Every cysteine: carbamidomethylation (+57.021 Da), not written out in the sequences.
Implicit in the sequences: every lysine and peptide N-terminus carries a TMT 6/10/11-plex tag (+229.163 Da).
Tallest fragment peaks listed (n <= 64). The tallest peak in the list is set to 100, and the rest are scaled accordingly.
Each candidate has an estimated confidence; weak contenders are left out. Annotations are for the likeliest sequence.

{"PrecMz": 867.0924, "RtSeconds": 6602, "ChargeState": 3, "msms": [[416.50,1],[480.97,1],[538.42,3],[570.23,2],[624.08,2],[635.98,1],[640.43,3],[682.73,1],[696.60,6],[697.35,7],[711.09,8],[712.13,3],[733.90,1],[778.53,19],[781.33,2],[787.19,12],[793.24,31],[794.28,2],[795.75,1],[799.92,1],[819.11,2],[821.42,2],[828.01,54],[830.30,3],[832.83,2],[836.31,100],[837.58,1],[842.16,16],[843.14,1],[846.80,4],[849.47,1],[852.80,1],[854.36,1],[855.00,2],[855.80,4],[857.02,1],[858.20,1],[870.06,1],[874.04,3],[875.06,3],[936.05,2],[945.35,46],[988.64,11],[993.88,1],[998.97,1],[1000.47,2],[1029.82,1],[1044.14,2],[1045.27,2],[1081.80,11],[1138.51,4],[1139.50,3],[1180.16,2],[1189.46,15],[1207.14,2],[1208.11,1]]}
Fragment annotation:
- b5²⁺, 538.42
- b7²⁺, 640.43
- y7, 711.09
- y7+i, 712.13
- b9²⁺, 778.53
- b10²⁺, 828.01
- y8, 874.04
- b12-H2O²⁺, 936.05
- y9 or b12²⁺, 945.35
- b13²⁺, 988.64
- b15²⁺, 1081.80
- b16²⁺, 1138.51
- b17²⁺ or y11-H2O, 1189.46
Ranked matches:
- EKDEDGFLYVAYSGENTFG [very strong]
Modifications: only the fixed ones
Monoisotopic mass: 2598.2532 Da
Matched intensity: 44%
Bond coverage: 9 of 18
Protein match: Gamma-aminobutyric acid receptor-associated protein-like 2 (Gabarapl2, P60521)
Protein positions: 98-116
Neutral mass: 2598.255 Da
Termini: one end was not made by the enzyme
Order not shown by the fragments: E1-D5, G6-F7, L8-Y9, G14-E15, T17-G19

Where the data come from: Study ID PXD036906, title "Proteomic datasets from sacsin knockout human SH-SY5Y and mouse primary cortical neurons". Sample: Mus musculus. The proteins were cleaved with trypsin. How were the ions fragmented? By CID. Expect fragment mass errors of up to 0.5 m/z.